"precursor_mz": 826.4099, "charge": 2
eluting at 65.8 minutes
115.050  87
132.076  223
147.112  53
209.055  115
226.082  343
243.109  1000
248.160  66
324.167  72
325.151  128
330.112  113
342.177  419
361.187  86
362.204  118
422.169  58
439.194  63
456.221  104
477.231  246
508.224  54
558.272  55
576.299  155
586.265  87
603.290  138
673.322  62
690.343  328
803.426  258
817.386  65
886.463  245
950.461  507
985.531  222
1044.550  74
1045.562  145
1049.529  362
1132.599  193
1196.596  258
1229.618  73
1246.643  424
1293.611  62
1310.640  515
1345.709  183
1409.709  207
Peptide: NQVNFVM[+15.9949]LNVDNTK - near certain
PTMs: oxidation on M7
Chemical formula: C70H114N20O24S
Calculated monoisotopic mass: 1650.8036 Da
Error: +1.0 ppm
Intensity explained: 87%
Bonds covered: 12 of 13
From protein: Thioredoxin-like protein HCF164, chloroplastic (KIW84_024809, A0A9D4YHQ4)
Protein positions: 168-181
Species: Pisum sativum
Observed mass: 1650.805 Da
Explained peaks: y1+ = 147.112 | b2-NH3+ = 226.082 | b2+ = 243.109 | y2+ = 248.160 | b3-H2O+ = 324.167 | b3-NH3+ = 325.151 | b3+ = 342.177 | int. VNF = 361.187 | y3+ = 362.204 | b4-NH3+ = 439.194 | b4+ = 456.221 | y4+ = 477.231 | int. NFVM[+15.9949] = 508.224 | y5+ = 576.299 | b5-NH3+ = 586.265 | b5+ = 603.290 | y6+ = 690.343 | y7+ = 803.426 | y8-CH4SO+ = 886.463 | y8+ = 950.461 | y9-CH4SO+ = 985.531 | y9+ = 1049.529 | y10-CH4SO+ = 1132.599 | y10+ = 1196.596 | y11-CH4SO+ = 1246.643 | y11-NH3+ = 1293.611 | y11+ = 1310.640 | y12-CH4SO+ = 1345.709 | y12+ = 1409.709

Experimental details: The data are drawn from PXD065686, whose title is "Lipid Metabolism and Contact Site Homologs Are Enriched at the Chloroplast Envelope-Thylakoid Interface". The sample was sourced from Lathyrus oleraceus. The sample: material: chloroplast membrane fraction; extract: sucrose gradient membrane fraction, in-gel tryptic digest. Proteolysis: trypsin. The measurements were made on Orbitrap Eclipse.